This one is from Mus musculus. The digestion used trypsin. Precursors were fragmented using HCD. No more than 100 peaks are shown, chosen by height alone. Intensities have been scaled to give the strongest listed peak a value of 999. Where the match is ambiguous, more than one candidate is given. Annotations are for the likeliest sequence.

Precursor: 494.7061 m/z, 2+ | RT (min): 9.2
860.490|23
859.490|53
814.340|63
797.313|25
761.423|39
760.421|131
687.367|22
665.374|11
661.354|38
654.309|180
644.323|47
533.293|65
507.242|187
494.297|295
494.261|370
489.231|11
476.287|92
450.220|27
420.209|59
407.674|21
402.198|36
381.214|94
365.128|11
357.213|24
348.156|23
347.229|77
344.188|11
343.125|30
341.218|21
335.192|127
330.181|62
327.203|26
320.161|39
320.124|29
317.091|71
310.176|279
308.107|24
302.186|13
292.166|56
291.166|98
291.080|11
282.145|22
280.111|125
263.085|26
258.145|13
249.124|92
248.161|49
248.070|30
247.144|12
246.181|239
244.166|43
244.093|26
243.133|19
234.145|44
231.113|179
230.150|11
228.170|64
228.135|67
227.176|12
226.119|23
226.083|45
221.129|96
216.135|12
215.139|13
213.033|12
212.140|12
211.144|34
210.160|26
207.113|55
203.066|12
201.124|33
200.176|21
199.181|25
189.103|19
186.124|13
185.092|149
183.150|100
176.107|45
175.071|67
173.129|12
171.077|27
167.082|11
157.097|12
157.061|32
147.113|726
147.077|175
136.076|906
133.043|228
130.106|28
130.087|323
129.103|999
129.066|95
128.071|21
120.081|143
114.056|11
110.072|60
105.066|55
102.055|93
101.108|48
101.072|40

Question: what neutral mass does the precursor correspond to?
987.398 Da, obtained as 2 × (m/z − 1.00728).

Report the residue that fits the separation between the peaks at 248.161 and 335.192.
Difference 87.031, in line with serine (S) (residue mass 87.032).

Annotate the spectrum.
* 147.113 = y(1)
* 248.161 = y(2)
* 335.192 = y(3)
* 450.220 = y(4)
* 507.242 = y(5)
* 654.309 = y(6)
* 814.340 = y(7)
* 407.674 = y(7)^2
* 175.071 = b(2)
* 129.103 = y(1)-H2O
* 130.087 = y(1)-NH3
* 230.150 = y(2)-H2O
* 489.231 = y(5)-H2O
* 797.313 = y(7)-NH3
* 157.061 = b(2)-H2O
* 317.091 = b(3)-H2O
* 147.077 = a(2)
* 320.124 = internal FGD
* 365.128 = internal C[Carbamidomethyl]FG
* 101.108 = imm K
* 120.081 = imm F
* 133.043 = imm C(cam)
* 130.106 = y(1)-H2O isotope

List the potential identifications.
SSC[Carbamidomethyl]FGDSTK (0.99)